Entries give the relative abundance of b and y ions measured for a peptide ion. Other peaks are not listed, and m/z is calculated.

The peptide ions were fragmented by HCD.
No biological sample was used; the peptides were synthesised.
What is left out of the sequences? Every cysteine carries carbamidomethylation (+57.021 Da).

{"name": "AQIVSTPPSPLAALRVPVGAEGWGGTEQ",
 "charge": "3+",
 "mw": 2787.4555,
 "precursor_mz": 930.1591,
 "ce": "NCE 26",
 "MZ": [147.076, 200.103, 276.119, 313.187, 377.167, 412.255, 434.188, 491.210, 499.287, 600.335, 677.289, 734.310, 778.397, 801.472, 928.044, 954.502, 963.562, 991.412, 1028.083, 1056.594, 1091.609, 1095.071, 1145.595, 1149.634, 1187.533, 1238.645, 1257.179, 1286.601, 1442.702, 1601.937],
 "relInt": [51, 76, 11, 78, 9, 34, 10, 33, 8, 19, 10, 13, 3, 3, 2, 4, 3, 14, 3, 4, 3, 100, 8, 4, 29, 3, 3, 8, 4, 4],
 "ann": ["y1", "b2", "y2", "b3", "y3", "b4", "y4", "y5", "b5", "b6", "y6", "y7", "y15++", "b16++", "b19++", "y19++", "b20++", "y10", "b21++", "b22++", "b11", "y22++", "y23++", "b23++", "y12", "y25++", "b26++", "y13", "y14", "b16"]}

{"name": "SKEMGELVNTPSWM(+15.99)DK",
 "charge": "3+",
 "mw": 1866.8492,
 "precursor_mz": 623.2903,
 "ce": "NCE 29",
 "MZ": [147.113, 173.092, 216.134, 345.177, 390.173, 409.175, 440.697, 476.217, 533.239, 545.266, 662.281, 682.286, 762.347, 775.365, 779.339, 874.434, 880.387, 988.477, 994.430, 1089.525],
 "relInt": [29, 6, 17, 7, 42, 9, 6, 6, 3, 16, 21, 16, 3, 50, 100, 26, 18, 11, 25, 5],
 "ann": ["y1", "b3++", "b2", "b3", "y6++", "y3", "y7++", "b4", "b5", "b10++", "b6", "y5", "y13++", "b7", "y6", "b8", "y7", "b9", "y8", "b10"]}

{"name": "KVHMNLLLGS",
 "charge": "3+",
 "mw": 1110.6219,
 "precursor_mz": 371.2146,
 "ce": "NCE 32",
 "MZ": [106.050, 163.071, 305.660, 362.202, 365.230, 418.744, 610.313, 723.397, 836.481],
 "relInt": [100, 35, 22, 26, 10, 7, 21, 43, 13],
 "ann": ["y1", "y2", "b5++", "b6++", "b3", "b7++", "b5", "b6", "b7"]}

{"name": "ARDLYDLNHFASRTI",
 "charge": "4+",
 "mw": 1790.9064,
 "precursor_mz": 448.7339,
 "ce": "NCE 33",
 "MZ": [132.102, 172.090, 228.146, 343.172, 389.251, 416.227, 456.257, 473.249, 476.283, 529.791, 547.320, 587.304, 619.320, 668.836, 694.388, 734.347, 831.447, 945.490],
 "relInt": [21, 4, 6, 97, 7, 31, 100, 24, 17, 16, 46, 58, 12, 6, 62, 9, 16, 7],
 "ann": ["y1", "b3++", "b2", "b3", "y3", "y7++", "b4", "y8++", "y4", "y9++", "y5", "y10++", "b5", "y11++", "y6", "b6", "y7", "y8"]}

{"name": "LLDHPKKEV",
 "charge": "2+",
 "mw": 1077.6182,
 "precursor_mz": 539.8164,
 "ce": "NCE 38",
 "MZ": [118.086, 227.175, 342.202, 369.219, 375.224, 416.756, 479.261, 481.277, 503.319, 600.372, 737.430, 852.457, 965.541],
 "relInt": [12, 18, 9, 25, 35, 9, 28, 14, 10, 100, 12, 11, 10],
 "ann": ["y1", "b2", "b3", "y6++", "y3", "b7++", "b4", "b8++", "y4", "y5", "y6", "y7", "y8"]}